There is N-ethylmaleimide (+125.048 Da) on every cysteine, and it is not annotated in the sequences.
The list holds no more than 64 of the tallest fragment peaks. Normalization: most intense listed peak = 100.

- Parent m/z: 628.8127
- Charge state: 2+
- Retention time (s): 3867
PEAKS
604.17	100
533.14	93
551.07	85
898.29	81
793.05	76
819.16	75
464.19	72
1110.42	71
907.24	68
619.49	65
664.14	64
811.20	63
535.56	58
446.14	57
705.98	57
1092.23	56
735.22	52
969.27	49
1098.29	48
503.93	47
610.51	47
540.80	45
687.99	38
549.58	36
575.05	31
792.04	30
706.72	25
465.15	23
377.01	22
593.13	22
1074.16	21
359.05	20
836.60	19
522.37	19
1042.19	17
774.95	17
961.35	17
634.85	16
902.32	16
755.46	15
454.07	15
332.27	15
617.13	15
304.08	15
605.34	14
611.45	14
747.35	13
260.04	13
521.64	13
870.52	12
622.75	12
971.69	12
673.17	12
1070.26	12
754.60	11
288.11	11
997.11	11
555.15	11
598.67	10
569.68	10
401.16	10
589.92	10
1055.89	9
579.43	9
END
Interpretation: SAEASFLSSMVK [99%]
PTMs: none
Chemical formula: C54H89N13O19S
Share of listed intensity explained: 46%
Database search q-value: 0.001
Protein's organism: Mus musculus
Termini: one end was not made by the enzyme
Residues whose order the peaks leave open: S1-A2, M10-V11
What each peak is: 377.01 y3, 464.19 y4, 551.07 y5, 664.14 y6, 811.20 y7, 898.29 y8, 969.27 y9, 1098.29 y10, 549.58 y10++, 288.11 b3, 446.14 b5, 593.13 b6, 705.98 b7, 793.05 b8, 1110.42 b11, 575.05 b6-H2O, 260.04 a3, 359.05 b4 or y3-H2O, 619.49 prec-H2O++, 465.15 y4 isotope

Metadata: For digestion, trypsin was used. The peptide ions were fragmented by CID; the mass spectrometer was Orbitrap Fusion Lumos. MS2 resolution: low (0.5 m/z tolerance).